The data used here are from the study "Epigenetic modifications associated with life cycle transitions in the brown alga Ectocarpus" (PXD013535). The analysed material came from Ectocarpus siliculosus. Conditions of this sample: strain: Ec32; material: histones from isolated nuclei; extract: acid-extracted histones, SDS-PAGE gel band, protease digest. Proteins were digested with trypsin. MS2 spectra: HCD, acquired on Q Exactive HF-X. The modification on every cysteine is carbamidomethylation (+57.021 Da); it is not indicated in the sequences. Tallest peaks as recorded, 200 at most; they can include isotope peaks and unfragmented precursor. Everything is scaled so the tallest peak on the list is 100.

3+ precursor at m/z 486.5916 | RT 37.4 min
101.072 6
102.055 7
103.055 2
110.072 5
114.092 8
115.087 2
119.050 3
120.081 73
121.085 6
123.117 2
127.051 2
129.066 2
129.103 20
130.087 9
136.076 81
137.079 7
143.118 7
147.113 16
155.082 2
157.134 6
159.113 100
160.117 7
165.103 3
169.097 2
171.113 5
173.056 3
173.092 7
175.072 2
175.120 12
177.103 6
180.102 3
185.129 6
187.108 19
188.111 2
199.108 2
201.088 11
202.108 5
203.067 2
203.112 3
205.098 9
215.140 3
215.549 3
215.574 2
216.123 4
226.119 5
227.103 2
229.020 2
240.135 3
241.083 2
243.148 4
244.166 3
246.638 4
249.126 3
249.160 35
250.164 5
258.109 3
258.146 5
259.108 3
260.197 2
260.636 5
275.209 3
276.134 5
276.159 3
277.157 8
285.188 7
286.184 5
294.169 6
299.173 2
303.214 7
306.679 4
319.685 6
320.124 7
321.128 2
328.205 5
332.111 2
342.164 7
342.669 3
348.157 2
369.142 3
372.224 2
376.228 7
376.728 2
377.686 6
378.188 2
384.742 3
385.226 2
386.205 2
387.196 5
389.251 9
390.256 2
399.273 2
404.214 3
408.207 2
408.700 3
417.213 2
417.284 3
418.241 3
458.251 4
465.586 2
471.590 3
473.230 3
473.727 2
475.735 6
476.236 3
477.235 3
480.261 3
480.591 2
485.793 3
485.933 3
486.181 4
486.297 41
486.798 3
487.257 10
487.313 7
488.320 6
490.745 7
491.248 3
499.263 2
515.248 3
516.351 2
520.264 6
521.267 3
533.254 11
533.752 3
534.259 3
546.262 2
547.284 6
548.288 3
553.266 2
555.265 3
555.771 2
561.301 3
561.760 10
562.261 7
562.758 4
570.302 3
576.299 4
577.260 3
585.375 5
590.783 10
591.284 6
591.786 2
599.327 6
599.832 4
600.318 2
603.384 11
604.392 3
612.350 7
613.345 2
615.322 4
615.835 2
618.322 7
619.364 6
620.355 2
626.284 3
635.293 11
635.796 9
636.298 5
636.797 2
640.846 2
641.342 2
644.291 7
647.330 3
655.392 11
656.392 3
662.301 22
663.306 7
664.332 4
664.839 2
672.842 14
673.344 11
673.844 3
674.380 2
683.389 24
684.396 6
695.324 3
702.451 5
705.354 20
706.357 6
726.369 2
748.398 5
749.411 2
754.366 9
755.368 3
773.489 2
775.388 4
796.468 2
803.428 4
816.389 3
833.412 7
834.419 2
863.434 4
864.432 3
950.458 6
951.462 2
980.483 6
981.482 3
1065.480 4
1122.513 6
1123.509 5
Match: IDRLNALEEQEK
ID confidence: 99%
Modifications: none
Calculated mass: 1456.7522 Da
Mass error: +0.5 ppm
Share of listed intensity explained: 18%
Backbone bonds with an ion: 10 of 11
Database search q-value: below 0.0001
Protein match: Small ribosomal subunit protein uS2c (rps2, D1J790)
Protein's organism: Ectocarpus siliculosus
Neutral mass: 1456.753 Da
Stretches of unproven order: L4-N5
Explained peaks: 101.072 [imm(Q)]; 102.055 [imm(E)]; 129.103 [y1-H2O]; 130.087 [y1-NH3]; 147.113 [y1]; 258.146 [y2-H2O]; 276.159 [y2]; 306.679 [b5 2+]; 385.226 [b3]; 386.205 [y3-H2O]; 387.196 [y3-NH3]; 404.214 [y3]; 515.248 [y4-H2O]; 533.254 [y4]; 534.259 [y4 iso1]; 612.350 [b5]; 615.322 [y10 2+]; 644.291 [y5-H2O]; 647.330 [b11-H2O 2+]; 655.392 [a6]; 656.392 [a6 iso1]; 662.301 [y5]; 663.306 [y5 iso1]; 664.332 [y11-NH3 2+]; 664.839 [y11-NH3 2+ iso1]; 672.842 [y11 2+]; 673.344 [y11 2+ iso1]; 673.844 [y11 2+ iso2]; 683.389 [b6]; 684.396 [b6 iso1]; 775.388 [y6]; 796.468 [b7]
Apparently also in the isolation window: YLAEFQSAEDRK, charge 3, m/z 486.24; its peaks: 277.157 [b2]; 303.214 [y2]; 418.241 [y3]; 477.235 [b4]; 547.284 [y4]; 618.322 [y5]; 705.354 [y6]; 833.412 [y7]; 980.483 [y8]